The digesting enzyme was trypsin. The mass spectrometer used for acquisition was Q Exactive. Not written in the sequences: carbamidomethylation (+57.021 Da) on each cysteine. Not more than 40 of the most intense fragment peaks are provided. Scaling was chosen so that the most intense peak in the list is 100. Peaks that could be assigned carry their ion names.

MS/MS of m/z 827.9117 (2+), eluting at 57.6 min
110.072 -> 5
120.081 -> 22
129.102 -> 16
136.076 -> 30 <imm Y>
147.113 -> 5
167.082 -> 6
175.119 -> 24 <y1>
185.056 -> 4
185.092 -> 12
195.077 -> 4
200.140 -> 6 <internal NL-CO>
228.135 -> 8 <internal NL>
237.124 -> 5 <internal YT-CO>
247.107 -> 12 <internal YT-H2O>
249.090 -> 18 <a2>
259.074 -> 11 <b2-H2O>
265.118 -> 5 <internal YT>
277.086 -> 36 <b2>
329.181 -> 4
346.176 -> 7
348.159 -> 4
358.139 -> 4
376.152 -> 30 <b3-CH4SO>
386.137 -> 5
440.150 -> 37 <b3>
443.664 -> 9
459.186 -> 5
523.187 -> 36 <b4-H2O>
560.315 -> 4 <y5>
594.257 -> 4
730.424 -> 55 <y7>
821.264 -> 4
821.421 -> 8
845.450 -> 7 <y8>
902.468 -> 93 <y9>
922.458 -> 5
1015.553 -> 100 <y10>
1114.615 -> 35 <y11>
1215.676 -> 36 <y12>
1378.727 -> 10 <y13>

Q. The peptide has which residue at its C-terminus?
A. Arginine, i.e. R.

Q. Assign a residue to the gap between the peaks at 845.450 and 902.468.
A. A gap of 57.018 fits glycine (G), residue mass 57.021.

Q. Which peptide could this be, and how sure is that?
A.
  M(ox)EYTVIGDAVNLASR, probability 99%

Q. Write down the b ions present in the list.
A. b2 and b3.

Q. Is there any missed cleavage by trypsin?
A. No missed cleavages.

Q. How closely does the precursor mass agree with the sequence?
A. Expected m/z 827.9089; deviation +3.4 ppm.